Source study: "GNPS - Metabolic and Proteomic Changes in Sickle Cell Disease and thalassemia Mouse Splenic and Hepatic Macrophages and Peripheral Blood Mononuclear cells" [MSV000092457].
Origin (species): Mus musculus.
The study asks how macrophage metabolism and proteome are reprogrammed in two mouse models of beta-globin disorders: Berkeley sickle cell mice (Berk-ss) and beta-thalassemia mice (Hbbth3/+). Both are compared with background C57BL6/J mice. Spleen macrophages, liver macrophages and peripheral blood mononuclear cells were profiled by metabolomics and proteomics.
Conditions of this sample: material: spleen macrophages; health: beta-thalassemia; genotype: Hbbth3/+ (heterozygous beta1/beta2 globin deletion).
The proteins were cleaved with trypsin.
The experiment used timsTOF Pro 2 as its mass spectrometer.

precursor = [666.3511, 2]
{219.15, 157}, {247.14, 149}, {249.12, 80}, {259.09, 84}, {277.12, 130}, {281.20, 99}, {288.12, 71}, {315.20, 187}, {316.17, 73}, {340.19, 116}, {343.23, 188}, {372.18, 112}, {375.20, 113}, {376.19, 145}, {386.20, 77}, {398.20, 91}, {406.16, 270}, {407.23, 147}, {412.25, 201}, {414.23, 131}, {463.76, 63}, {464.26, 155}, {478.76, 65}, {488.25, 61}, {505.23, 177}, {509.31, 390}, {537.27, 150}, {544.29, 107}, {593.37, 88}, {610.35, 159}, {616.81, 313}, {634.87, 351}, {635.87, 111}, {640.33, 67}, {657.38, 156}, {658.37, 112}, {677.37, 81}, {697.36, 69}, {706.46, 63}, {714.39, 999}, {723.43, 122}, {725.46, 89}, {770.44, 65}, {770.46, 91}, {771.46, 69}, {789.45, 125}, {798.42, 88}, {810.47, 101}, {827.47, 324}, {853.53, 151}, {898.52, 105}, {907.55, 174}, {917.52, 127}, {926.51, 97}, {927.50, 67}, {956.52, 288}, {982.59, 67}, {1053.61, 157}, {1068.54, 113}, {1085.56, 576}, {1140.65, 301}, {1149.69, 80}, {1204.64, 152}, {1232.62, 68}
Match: VFEELPNKAER (99%)
Calculated mass: 1330.6881 Da | Mass error: -0.4 ppm | Share of listed intensity explained: 42% | Bond coverage: 6 of 10 | Protein: Lactotransferrin (Ltf, P08071) | Protein positions: 232-242 | Cleavage: one end was not made by the enzyme | Stretches of unproven order: P6-K8, A9-R11
Assignments:
{219.15, 157} [a2], {247.14, 149} [b2], {249.12, 80} [unknown], {259.09, 84} [unknown], {277.12, 130} [unknown], {281.20, 99} [unknown], {288.12, 71} [unknown], {315.20, 187} [unknown], {316.17, 73} [unknown], {340.19, 116} [int PNK], {343.23, 188} [unknown], {372.18, 112} [int EEL], {375.20, 113} [y3], {376.19, 145} [b3], {386.20, 77} [unknown], {398.20, 91} [unknown], {406.16, 270} [int FEE], {407.23, 147} [unknown], {412.25, 201} [unknown], {414.23, 131} [y7++], {463.76, 63} [unknown], {464.26, 155} [unknown], {478.76, 65} [y8++], {488.25, 61} [unknown], {505.23, 177} [b4], {509.31, 390} [unknown], {537.27, 150} [unknown], {544.29, 107} [unknown], {593.37, 88} [unknown], {610.35, 159} [unknown], {616.81, 313} [y10++], {634.87, 351} [unknown], {635.87, 111} [unknown], {640.33, 67} [unknown], {657.38, 156} [unknown], {658.37, 112} [unknown], {677.37, 81} [unknown], {697.36, 69} [b6-H2O], {706.46, 63} [unknown], {714.39, 999} [y6], {723.43, 122} [unknown], {725.46, 89} [unknown], {770.44, 65} [unknown], {770.46, 91} [unknown], {771.46, 69} [unknown], {789.45, 125} [unknown], {798.42, 88} [unknown], {810.47, 101} [unknown], {827.47, 324} [y7], {853.53, 151} [unknown], {898.52, 105} [unknown], {907.55, 174} [unknown], {917.52, 127} [unknown], {926.51, 97} [unknown], {927.50, 67} [unknown], {956.52, 288} [y8], {982.59, 67} [unknown], {1053.61, 157} [unknown], {1068.54, 113} [y9-NH3], {1085.56, 576} [y9], {1140.65, 301} [unknown], {1149.69, 80} [unknown], {1204.64, 152} [unknown], {1232.62, 68} [y10]